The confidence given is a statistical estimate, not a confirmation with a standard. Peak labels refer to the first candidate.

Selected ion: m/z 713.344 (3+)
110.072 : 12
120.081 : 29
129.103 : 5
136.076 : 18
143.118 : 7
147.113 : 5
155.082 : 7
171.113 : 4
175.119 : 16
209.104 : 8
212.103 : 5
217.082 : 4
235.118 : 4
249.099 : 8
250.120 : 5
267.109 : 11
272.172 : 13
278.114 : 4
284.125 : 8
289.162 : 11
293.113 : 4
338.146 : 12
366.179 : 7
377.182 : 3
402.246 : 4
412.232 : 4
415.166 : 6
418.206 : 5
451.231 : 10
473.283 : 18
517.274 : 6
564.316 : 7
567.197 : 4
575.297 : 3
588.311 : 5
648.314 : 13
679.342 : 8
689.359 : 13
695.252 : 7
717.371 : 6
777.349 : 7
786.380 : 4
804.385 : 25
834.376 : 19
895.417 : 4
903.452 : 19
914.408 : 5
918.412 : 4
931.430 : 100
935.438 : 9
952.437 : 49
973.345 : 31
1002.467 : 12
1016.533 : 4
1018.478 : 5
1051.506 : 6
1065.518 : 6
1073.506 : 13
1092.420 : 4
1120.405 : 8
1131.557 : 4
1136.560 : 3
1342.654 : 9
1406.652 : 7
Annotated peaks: 110.072 is imm(H), 143.118 is internal-GI-CO, 155.082 is internal-PG, 171.113 is internal-GI, 175.119 is y1, 209.104 is b2, 217.082 is internal-DT, 249.099 is internal-HE-H2O, 267.109 is internal-HE, 284.125 is internal-PGE, 289.162 is y2, 338.146 is b3, 415.166 is internal-PGEM, 418.206 is y3, 451.231 is b4, 517.274 is y4, 564.316 is b5, 648.314 is y5, 679.342 is b6, 777.349 is y6, 834.376 is y7, 895.417 is b8, 914.408 is y8-NH3, 931.430 is y8, 952.437 is b9, 1002.467 is y9, 1065.518 is b10, 1073.506 is y10, 1136.560 is b11
Best candidate: AHEILDTDGIAAPGEMVENR
Confidence: secure
Formula: C89H144N26O33S | Monoisotopic mass: 2137.0110 Da | Intensity explained: 55% | Bonds covered: 17 of 19 | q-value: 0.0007 | Protein match: DNA-directed RNA polymerase subunit beta (LOC118266689, A0A2H1VAK1)

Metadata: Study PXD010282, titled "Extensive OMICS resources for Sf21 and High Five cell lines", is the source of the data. Organisms in this study: Spodoptera frugiperda and Trichoplusia ni. Proteins were cut into peptides with trypsin. Multiply charged fragments may be listed at their singly charged m/z, since the data were charge-deconvoluted.